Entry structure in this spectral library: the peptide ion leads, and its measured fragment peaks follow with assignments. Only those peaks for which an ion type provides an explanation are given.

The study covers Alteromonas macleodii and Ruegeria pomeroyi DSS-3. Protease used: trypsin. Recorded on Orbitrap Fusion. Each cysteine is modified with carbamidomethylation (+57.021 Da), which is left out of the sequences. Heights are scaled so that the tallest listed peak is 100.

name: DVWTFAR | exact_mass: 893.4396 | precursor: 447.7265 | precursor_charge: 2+
m/z & Abund & assignment \\
158.092 & 7 & y1-NH3 \\
159.091 & 56 & Imm-W \\
175.119 & 28 & y1 \\
187.107 & 100 & a2 \\
191.116 & 2 & internal FA-CO \\
215.101 & 8 & b2 \\
219.113 & 2 & internal FA \\
221.128 & 4 & internal TF-CO \\
229.130 & 8 & y2-NH3 \\
246.155 & 7 & y2 \\
249.122 & 3 & internal TF \\
260.139 & 3 & internal WT-CO \\
270.123 & 4 & internal WT-H2O \\
288.133 & 4 & internal WT \\
332.165 & 17 & y5-NH3²⁺ \\
376.197 & 7 & y3-NH3 \\
393.223 & 21 & y3 \\
476.261 & 3 & y4-H2O \\
477.247 & 3 & y4-NH3 \\
494.271 & 53 & y4 \\
534.267 & 4 & internal VWTF \\
662.339 & 6 & y5-H2O \\
680.349 & 76 & y5 \\
//
Estimated confidence: 99%

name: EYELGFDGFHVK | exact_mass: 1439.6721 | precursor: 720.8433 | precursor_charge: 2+
m/z & Abund & assignment \\
171.112 & 11 & internal LG \\
209.139 & 8 & internal HV-CO \\
215.139 & 11 & internal EL-CO \\
225.122 & 7 & internal EL-H2O \\
237.134 & 13 & internal HV \\
243.134 & 7 & internal EL \\
246.181 & 8 & y2 \\
265.118 & 100 & a2 \\
275.102 & 47 & b2-H2O \\
293.113 & 38 & b2 \\
342.155 & 9 & internal GFH \\
383.239 & 24 & y3 \\
404.145 & 31 & b3-H2O \\
422.155 & 21 & b3 \\
441.224 & 4 & internal GFHV \\
457.182 & 7 & internal DGFH \\
587.330 & 32 & y5 \\
702.355 & 27 & y6 \\
849.424 & 17 & y7 \\
906.445 & 72 & y8 \\
1019.529 & 37 & y9 \\
1148.573 & 12 & y10 \\
//
Estimated confidence: 99%

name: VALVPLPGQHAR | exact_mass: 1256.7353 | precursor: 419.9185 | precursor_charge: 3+
m/z & Abund & assignment \\
155.081 & 3 & internal PG \\
157.133 & 7 & internal AL-CO \\
158.092 & 3 & y1-NH3 \\
169.133 & 4 & internal VP-CO \\
171.112 & 34 & b2 \\
175.119 & 21 & y1 \\
183.149 & 53 & internal PL-CO \\
185.128 & 11 & internal AL \\
185.165 & 17 & internal LV-CO \\
197.128 & 7 & internal VP \\
211.144 & 19 & internal PL \\
213.160 & 5 & internal LV \\
246.155 & 3 & y2 \\
283.141 & 6 & internal PGQ \\
284.196 & 20 & b3 \\
284.651 & 2 & y5²⁺ \\
324.664 & 2 & y6-NH3²⁺ \\
333.177 & 63 & y6²⁺ \\
366.188 & 3 & y3-NH3 \\
383.214 & 6 & y3 \\
389.717 & 4 & y7²⁺ \\
438.246 & 3 & y8²⁺ \\
491.237 & 3 & internal PGQHA \\
511.270 & 3 & y4 \\
568.293 & 15 & y5 \\
648.318 & 5 & y6-NH3 \\
665.346 & 100 & y6 \\
778.429 & 4 & y7 \\
875.481 & 20 & y8 \\
//
Estimated confidence: 99%

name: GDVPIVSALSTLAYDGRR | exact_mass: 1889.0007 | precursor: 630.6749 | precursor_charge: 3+
m/z & Abund & assignment \\
173.055 & 8 & b2 \\
175.119 & 24 & y1 \\
272.124 & 7 & b3 \\
310.213 & 12 & internal VPI \\
388.244 & 22 & y3 \\
519.770 & 6 & y9²⁺ \\
540.301 & 7 & y15³⁺ \\
540.634 & 10 & y15³⁺ iso1 \\
576.309 & 9 & y10²⁺ \\
611.828 & 9 & y11²⁺ \\
655.347 & 46 & y12²⁺ \\
704.880 & 100 & y13²⁺ \\
720.344 & 7 & y6-NH3 \\
761.422 & 43 & y14²⁺ \\
800.937 & 5 & y15-H2O²⁺ \\
801.445 & 7 & y15-H2O²⁺ iso1 \\
809.949 & 79 & y15²⁺ \\
1021.509 & 10 & y9-NH3 \\
1134.582 & 5 & y10-NH3 \\
//
Estimated confidence: 99%

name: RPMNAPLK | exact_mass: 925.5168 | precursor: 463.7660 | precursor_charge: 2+
m/z & Abund & assignment \\
260.196 & 3 & y2 \\
285.645 & 13 & b5²⁺ \\
334.171 & 6 & b6²⁺ \\
357.251 & 12 & y3 \\
385.202 & 3 & b3 \\
385.716 & 2 & y7²⁺ \\
454.758 & 3 & parent-H2O²⁺ \\
455.253 & 7 & parent-NH3²⁺ \\
499.245 & 28 & b4 \\
511.233 & 3 & internal PMNAP \\
542.286 & 30 & a5 \\
553.256 & 6 & b5-NH3 \\
570.282 & 100 & b5 \\
667.334 & 2 & b6 \\
752.425 & 52 & a7 \\
770.425 & 7 & y7 \\
780.419 & 34 & b7 \\
//
Estimated confidence: 99%